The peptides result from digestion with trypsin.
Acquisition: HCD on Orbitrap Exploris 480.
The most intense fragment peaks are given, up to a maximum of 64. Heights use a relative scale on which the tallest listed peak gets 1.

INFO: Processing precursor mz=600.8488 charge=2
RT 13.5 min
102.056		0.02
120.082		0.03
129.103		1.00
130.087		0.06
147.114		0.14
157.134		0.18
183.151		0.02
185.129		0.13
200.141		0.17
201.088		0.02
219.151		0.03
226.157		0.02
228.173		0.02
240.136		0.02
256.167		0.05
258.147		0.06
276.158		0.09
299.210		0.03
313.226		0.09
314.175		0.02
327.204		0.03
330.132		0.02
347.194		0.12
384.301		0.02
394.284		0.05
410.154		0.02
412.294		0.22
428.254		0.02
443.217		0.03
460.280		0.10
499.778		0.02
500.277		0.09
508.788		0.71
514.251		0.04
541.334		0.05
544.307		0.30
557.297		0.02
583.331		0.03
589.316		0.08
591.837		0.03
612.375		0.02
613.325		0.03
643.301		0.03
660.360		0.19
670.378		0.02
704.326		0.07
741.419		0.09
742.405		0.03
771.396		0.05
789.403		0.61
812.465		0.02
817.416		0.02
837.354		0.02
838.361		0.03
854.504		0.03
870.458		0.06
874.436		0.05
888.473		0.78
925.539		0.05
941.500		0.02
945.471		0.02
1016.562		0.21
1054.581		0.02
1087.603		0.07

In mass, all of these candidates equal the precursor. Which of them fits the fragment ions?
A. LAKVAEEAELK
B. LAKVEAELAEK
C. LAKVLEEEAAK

B, LAKVEAELAEK. The b and y ions that match come to 17 for A, 20 for B and 11 for C.

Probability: 0.99
Marked peaks:
129.103  y1-H2O
888.473  y8
508.788  y9^2+
789.403  y7
544.307  y10^2+
412.294  b4
1016.562  y9
660.360  y6
157.134  a2
200.141  internal AK
147.114  y1
185.129  b2
347.194  y3
460.280  y4
741.419  b7
500.277  y9-NH3^2+
276.158  y2
313.226  b3
1087.603  y10
258.147  y2-H2O
870.458  y8-H2O
130.087  y1-NH3
771.396  y7-H2O
394.284  b4-H2O
541.334  b5
925.539  b9
854.504  b8
591.837  precursor-H2O^2+
443.217  internal EAEL
299.210  internal AKV
314.175  internal AEL
1054.581  b10
201.088  internal EA
228.173  internal KV
330.132  internal EAE
499.778  y9-H2O^2+
102.056  imm E
384.301  a4
612.375  b6
428.254  internal AKVE